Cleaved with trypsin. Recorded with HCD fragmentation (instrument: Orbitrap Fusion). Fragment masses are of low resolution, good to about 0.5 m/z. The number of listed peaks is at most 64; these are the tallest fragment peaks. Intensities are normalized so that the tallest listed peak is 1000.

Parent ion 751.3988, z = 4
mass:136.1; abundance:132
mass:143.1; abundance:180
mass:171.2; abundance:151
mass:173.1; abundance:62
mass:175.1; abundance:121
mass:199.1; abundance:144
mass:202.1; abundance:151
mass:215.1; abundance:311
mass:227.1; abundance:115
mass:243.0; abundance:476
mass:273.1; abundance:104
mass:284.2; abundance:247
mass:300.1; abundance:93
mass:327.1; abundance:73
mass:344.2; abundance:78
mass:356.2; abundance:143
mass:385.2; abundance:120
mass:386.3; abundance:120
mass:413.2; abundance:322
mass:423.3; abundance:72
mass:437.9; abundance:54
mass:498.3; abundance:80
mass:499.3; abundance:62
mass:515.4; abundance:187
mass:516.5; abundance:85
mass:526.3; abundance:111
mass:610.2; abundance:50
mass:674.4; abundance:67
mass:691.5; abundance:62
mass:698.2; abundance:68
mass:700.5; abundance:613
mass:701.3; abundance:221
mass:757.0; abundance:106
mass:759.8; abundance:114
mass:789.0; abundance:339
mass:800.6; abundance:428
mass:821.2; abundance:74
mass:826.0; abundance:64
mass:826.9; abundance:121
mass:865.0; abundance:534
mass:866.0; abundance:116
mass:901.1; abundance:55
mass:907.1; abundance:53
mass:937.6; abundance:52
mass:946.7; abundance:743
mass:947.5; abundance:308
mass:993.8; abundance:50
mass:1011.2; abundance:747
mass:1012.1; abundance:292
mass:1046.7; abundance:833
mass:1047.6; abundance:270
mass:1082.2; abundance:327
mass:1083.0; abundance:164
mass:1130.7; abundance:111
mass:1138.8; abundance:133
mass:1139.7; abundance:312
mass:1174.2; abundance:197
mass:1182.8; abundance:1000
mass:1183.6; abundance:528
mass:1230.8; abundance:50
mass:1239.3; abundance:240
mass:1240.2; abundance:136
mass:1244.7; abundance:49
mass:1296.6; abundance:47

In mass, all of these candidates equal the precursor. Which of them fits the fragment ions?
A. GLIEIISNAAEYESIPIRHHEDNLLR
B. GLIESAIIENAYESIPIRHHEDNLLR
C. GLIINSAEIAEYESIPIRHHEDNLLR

A; GLIEIISNAAEYESIPIRHHEDNLLR. Ion types: b and y; matched: 24 for A, 13 for B and 16 for C.

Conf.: 99%
Fragment ions: 136.1 [imm. Y]; 143.1 [a2]; 171.2 [b2]; 175.1 [y1]; 284.2 [b3]; 385.2 [a4]; 413.2 [b4]; 498.3 [y4-17 or a5]; 515.4 [y4]; 516.5 [y4 iso1]; 526.3 [b5]; 674.4 [y16(3+)]; 698.2 [y17(3+)]; 700.5 [y11(2+)]; 757.0 [y12(2+)]; 789.0 [y20(3+)]; 800.6 [y13(2+)]; 865.0 [y14(2+)]; 946.7 [y15(2+)]; 1011.2 [y16(2+)]; 1046.7 [y17(2+)]; 1082.2 [y18(2+)]; 1138.8 [y19(2+)]; 1182.8 [y20(2+)]; 1239.3 [y21(2+)]; 1244.7 [b22(2+)]